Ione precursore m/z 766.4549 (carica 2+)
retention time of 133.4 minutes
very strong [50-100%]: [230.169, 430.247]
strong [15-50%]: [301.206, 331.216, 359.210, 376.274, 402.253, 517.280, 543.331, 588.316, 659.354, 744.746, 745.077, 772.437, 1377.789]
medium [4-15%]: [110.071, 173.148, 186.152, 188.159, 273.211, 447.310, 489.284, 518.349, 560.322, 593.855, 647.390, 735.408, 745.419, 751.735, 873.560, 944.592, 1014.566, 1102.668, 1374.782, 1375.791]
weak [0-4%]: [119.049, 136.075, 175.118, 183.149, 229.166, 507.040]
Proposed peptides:
1. (tmt)-AESAALIEAAK(tmt), probability 99%
Modified residues: a TMT 6/10/11-plex tag on the N-terminus and a TMT 6/10/11-plex tag on K11 | Calculated mass: 1530.9023 Da | Cleavages seen: 10 of 10 | Order taken from the database: none
Matched peaks: [(230.169, "tag ion"), (430.247, "b(2)"), (659.354, "b(5)"), (301.206, "b(1)"), (517.280, "b(3)"), (402.253, "a(2)"), (588.316, "b(4)"), (376.274, "y(1)"), (772.437, "b(6)"), (489.284, "a(3)"), (560.322, "a(4)"), (518.349, "y(3)"), (273.211, "a(1)"), (647.390, "y(4)"), (447.310, "y(2)"), (1102.668, "y(9)"), (1014.566, "b(8)"), (944.592, "y(7)"), (873.560, "y(6)")]

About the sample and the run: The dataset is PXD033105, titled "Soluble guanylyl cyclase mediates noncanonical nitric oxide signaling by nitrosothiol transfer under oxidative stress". Organisms in this study: Mus musculus and Rattus norvegicus. Enzyme used for proteolysis: trypsin. The data come from Q Exactive HF.